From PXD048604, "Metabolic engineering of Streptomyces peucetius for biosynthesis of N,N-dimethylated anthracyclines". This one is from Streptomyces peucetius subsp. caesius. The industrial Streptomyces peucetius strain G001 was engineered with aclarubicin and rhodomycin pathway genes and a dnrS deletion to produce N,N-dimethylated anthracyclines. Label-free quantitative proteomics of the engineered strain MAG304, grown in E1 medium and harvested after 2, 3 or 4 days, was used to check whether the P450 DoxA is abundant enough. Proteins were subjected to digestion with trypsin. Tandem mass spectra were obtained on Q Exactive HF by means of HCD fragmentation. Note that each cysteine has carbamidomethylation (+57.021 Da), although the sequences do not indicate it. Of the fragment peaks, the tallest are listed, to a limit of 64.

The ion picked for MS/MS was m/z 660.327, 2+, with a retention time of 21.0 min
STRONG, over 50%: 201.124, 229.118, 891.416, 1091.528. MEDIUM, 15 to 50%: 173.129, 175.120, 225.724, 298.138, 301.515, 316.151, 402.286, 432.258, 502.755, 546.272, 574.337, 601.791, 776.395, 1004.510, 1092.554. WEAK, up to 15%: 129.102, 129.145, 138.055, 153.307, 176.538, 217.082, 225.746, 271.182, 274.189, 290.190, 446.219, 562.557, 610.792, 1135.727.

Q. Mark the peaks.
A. y1 (175.120), y2 (274.189), y3 (402.286), y5 (574.337), y7 (776.395), y8 (891.416), y8(2+) (446.219), y9 (1004.510), y9(2+) (502.755), y10 (1091.528), y10(2+) (546.272), y11(2+) (610.792), b2 (229.118), b3 (316.151), y11-18(2+) (601.791), b3-18 (298.138), a2 (201.124), int ES (217.082)

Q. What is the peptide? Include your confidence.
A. VESIDDSGDKVR
ID confidence: 0.99

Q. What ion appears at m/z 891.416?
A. Identity of m/z 891.416: y8 - the last 8 residues (DDSGDKVR), charge 1+.

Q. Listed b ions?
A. b2 and b3.